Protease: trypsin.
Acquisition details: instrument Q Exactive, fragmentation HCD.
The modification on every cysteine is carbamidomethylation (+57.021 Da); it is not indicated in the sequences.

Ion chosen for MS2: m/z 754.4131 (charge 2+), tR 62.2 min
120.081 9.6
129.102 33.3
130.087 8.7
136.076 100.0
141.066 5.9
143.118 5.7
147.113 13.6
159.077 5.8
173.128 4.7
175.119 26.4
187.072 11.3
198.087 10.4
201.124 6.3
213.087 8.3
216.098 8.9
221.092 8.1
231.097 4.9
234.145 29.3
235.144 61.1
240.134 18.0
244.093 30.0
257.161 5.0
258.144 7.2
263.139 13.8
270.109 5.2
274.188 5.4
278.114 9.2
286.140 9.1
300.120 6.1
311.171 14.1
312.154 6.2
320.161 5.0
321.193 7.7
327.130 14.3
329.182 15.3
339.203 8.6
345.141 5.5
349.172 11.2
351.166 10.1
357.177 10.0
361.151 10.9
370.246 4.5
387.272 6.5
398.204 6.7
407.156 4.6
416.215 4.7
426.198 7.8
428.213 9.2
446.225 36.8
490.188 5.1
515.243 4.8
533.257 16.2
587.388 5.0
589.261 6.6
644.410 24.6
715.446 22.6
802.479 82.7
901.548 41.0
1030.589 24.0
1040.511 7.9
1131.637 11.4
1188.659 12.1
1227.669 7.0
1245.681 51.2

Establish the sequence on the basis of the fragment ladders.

In neutral form, the 2+ precursor at m/z 754.4131 has a mass of 1506.812 Da.

Reading the y ions from the C-terminus, with water plus a proton (19.018) as the start:
y1 175.119: +156.101 = R
y2 274.188: +99.069 = V
y3 387.272: +113.084 = L/I
y5 587.388: +200.116 = a gap consistent with L/I + S, or T + V
y6 644.410: +57.022 = G
y7 715.446: +71.036 = A
y8 802.479: +87.033 = S
y9 901.548: +99.069 = V
y10 1030.589: +129.041 = E
y11 1131.637: +101.048 = T
y12 1188.659: +57.022 = G
y13 1245.681: +57.022 = G
How far from the last y ion to MH+? 262.14 = a gap consistent with V + Y

b ladder, starting at 1.007 for a proton, read from the N-terminus:
b2 263.139: +262.132 = a gap consistent with V + Y
b3 320.161: +57.022 = G

Together the steps give <gap 262.132>GGTEVSAG<gap 200.116>LVR, with each open stretch written as its mass. Any L could be I.

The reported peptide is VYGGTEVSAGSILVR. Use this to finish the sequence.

262.132 Da is VY, whose residues add up to 262.132.
200.116 Da is SI, whose residues add up to 200.116.
Whole peptide: calculated 1506.804 Da, measured 1506.812.

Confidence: 99%
Peak annotations:
Imm-Y: 136.076
internal-GT-H2O: 141.066
internal-GT: 159.077
internal-SI-CO: 173.128
y1: 175.119
internal-GGT-H2O: 198.087
internal-SI: 201.124
internal-TE-H2O: 213.087
internal-GGT: 216.098
internal-YG: 221.092
internal-TE: 231.097
a2: 235.144
internal-VSA-H2O: 240.134
y2-NH3: 257.161
internal-VSA: 258.144
b2: 263.139
y2: 274.188
internal-YGG: 278.114
b3: 320.161
internal-AGSI: 329.182
internal-GGTE: 345.141
y3-NH3: 370.246
y3: 387.272
y5: 587.388
b6-H2O: 589.261
y6: 644.410
y7: 715.446
y8: 802.479
y9: 901.548
y10: 1030.589
y11: 1131.637
y12: 1188.659
y13-H2O: 1227.669
y13: 1245.681